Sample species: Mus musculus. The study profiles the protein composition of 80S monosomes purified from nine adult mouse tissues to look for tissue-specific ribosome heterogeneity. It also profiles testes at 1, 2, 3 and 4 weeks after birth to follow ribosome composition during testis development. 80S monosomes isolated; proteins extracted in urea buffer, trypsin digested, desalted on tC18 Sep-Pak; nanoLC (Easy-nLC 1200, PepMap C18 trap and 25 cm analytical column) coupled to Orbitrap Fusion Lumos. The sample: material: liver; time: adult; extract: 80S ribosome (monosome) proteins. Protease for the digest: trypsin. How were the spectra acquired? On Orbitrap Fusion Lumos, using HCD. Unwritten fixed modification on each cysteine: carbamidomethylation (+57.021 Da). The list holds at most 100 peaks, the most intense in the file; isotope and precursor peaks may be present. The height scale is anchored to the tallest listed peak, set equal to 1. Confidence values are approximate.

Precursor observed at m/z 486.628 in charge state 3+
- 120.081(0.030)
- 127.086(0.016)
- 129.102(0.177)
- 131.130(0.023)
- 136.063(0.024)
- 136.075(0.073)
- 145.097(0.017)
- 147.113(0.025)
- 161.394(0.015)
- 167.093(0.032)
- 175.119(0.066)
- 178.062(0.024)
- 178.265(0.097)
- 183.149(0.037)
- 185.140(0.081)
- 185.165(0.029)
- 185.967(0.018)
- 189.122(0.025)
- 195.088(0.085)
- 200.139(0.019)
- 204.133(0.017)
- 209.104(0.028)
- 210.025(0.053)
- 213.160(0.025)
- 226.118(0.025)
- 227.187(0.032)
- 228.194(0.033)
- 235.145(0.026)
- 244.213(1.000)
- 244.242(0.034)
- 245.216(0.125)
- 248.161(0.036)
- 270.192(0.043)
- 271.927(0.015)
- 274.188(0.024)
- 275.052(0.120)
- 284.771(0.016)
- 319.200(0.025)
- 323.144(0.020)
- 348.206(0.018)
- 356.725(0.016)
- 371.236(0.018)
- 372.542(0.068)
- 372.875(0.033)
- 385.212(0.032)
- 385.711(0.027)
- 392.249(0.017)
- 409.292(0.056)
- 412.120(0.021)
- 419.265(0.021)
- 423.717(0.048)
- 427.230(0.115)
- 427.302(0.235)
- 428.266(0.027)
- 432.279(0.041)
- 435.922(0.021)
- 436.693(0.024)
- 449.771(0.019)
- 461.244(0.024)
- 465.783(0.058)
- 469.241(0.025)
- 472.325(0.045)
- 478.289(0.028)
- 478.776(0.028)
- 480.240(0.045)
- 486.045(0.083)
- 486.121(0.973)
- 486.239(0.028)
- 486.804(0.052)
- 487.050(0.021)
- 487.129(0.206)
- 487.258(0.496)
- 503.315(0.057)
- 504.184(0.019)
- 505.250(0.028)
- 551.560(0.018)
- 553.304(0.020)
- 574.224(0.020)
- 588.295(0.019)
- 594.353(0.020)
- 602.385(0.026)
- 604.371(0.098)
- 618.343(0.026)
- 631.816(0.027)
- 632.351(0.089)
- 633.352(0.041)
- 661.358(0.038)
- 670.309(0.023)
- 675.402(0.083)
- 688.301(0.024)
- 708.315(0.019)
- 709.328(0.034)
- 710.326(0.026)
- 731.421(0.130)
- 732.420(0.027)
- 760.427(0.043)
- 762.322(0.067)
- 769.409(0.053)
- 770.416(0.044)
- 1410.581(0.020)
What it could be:
1) (carb)-VKKLEAAATALATK 30%
2) VK(carb)KLEAAATALATK 5%
Observed mass: 1456.862 Da
Matched peaks, taking the likeliest candidate:
147.113	y1+
248.161	y2+
319.200	y3+
432.279	y4+
503.315	y5+
604.371	y6+
675.402	y7+
594.353	y12++
200.139	b3++
356.725	b6++
478.289	b9++
129.102	y1-H2O+
127.086	b2-H2O++
348.206	b6-NH3++